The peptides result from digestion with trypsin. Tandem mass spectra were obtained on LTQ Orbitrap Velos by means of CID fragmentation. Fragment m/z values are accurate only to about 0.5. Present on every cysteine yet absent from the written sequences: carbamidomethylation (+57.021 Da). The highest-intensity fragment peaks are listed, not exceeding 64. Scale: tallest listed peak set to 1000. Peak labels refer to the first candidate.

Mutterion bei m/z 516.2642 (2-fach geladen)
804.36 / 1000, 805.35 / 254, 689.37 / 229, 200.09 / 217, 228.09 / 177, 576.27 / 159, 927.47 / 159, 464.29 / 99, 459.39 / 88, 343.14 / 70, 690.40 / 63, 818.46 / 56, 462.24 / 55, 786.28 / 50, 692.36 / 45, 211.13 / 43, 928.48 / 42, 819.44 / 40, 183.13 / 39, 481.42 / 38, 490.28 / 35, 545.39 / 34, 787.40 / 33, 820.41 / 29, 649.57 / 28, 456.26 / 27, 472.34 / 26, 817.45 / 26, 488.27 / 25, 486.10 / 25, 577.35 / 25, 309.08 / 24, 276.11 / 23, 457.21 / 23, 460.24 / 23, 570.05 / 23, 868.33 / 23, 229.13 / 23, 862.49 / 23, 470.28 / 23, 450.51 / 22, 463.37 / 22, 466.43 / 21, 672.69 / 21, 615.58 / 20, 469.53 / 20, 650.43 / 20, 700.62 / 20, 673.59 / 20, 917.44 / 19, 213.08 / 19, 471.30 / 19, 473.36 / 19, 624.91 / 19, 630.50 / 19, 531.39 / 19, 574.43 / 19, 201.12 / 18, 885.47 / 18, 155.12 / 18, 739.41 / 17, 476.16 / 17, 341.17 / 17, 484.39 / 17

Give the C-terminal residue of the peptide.
Lysine, K.

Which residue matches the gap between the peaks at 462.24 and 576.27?
The interval measures 114.03 and matches asparagine (N), residue mass 114.04.

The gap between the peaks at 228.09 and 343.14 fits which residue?
A gap of 115.05 fits aspartate (D), residue mass 115.03.

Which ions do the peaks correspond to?
200.09 = a(2), 211.13 = b(2)-17, 228.09 = b(2), 276.11 = y(2), 343.14 = b(3), 456.26 = b(4), 459.39 = y(7)^2+, 462.24 = y(3), 463.37 = y(3) iso1, 576.27 = y(4), 577.35 = y(4) iso1, 689.37 = y(5), 690.40 = y(5) iso1, 786.28 = y(6)-18, 804.36 = y(6), 805.35 = y(6) iso1, 868.33 = b(7)-17

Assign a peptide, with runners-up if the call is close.
1) NLDLNWEK, probability 0.99

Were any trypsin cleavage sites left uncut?
No.

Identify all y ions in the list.
y2, y3, y4, y5, y6 and y7.